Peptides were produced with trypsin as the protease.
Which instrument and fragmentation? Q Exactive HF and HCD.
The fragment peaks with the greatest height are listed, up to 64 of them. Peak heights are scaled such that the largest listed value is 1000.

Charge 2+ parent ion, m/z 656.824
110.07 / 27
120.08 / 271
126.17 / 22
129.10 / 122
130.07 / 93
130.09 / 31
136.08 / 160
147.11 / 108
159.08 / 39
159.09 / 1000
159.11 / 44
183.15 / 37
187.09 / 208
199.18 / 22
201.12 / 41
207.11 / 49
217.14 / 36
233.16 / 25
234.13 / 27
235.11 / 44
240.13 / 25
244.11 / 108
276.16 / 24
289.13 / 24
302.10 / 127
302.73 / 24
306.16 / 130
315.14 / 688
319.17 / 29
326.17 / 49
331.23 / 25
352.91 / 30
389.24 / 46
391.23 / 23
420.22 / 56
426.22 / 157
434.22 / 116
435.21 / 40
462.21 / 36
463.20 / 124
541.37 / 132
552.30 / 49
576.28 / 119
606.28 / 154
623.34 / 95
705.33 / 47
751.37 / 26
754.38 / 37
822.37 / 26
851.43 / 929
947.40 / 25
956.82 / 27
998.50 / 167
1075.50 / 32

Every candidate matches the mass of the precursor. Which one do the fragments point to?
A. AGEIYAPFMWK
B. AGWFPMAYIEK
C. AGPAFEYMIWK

Answer: B (AGWFPMAYIEK). For the b and y ions, the match counts are 1 for A, 11 for B and 2 for C.

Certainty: very high
Annotation: 159.09 = imm W, 851.43 = y(7), 315.14 = b(3), 120.08 = imm F, 998.50 = y(8), 136.08 = imm Y, 426.22 = y(7)^2, 463.20 = int(PMAY), 129.10 = y(1)-H2O, 576.28 = int(PMAYI), 434.22 = a(4), 147.11 = y(1), 244.11 = int(GW), 623.34 = y(5), 552.30 = y(4), 207.11 = int(AY-CO), 705.33 = int(PMAYIE), 389.24 = y(3), 235.11 = int(AY), 754.38 = y(6), 462.21 = b(4), 130.09 = y(1)-NH3, 276.16 = y(2)